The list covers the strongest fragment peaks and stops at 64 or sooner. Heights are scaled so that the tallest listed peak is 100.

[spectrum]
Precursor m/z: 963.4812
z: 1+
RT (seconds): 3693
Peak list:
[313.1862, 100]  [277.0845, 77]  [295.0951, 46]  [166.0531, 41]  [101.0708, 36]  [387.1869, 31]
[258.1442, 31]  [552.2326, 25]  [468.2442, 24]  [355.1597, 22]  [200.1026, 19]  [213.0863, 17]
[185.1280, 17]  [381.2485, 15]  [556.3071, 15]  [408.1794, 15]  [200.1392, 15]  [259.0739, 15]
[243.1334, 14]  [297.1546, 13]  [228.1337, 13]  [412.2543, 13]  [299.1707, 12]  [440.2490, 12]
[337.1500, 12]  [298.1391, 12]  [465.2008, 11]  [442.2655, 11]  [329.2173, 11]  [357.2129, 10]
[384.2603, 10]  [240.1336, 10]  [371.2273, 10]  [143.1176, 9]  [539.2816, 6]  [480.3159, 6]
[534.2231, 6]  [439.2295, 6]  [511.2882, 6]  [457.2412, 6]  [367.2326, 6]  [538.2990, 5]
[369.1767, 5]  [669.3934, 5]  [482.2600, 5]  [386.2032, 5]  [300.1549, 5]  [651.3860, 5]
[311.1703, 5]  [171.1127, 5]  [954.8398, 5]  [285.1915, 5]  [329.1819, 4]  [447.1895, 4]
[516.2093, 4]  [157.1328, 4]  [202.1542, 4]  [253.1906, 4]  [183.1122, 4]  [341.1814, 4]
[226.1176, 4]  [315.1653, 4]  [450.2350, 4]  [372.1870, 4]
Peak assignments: Imm-Q at 101.0708, a2+ at 157.1328, y1+ at 166.0531, b2+ at 185.1280, internal SGL-H2O at 240.1336, internal SGL at 258.1442, y2-H2O+ at 277.0845, a3+ at 285.1915, y2+ at 295.0951, internal QVS-H2O at 297.1546, internal AQV at 299.1707, internal GLE at 300.1549, b3+ at 313.1862, internal QVS at 315.1653, internal VSGL at 357.2129, internal QVSG at 372.1870, a4+ at 384.2603, internal AQVS at 386.2032, internal SGLE at 387.1869, y3+ at 408.1794, b4+ at 412.2543, y4-H2O+ at 447.1895, y4+ at 465.2008, b5-NH3+ at 482.2600, y5-H2O+ at 534.2231, b6-H2O+ at 538.2990, b6-NH3+ at 539.2816, y5+ at 552.2326, b6+ at 556.3071, b7-H2O+ at 651.3860, b7+ at 669.3934
Assignment: LAQVSGLEM[Oxidation]
Conf.: firm
PTMs: oxidation on M9; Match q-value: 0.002; Protein match: Serine/threonine-protein kinase mTOR (MTOR, P42345); Protein positions: 805-813; Neutral mass: 962.474 Da

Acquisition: Sample origin: Homo sapiens. Conditions of this sample: strain: CD4.221 HLA-C*03:03 transfectant; material: B cell line cells; treatment: HIV-1 NL4-3 infection; extract: HLA class I-bound peptides (W6/32 immunoprecipitation). Enzyme: none (no digestion step). The instrument used was Orbitrap Fusion Lumos.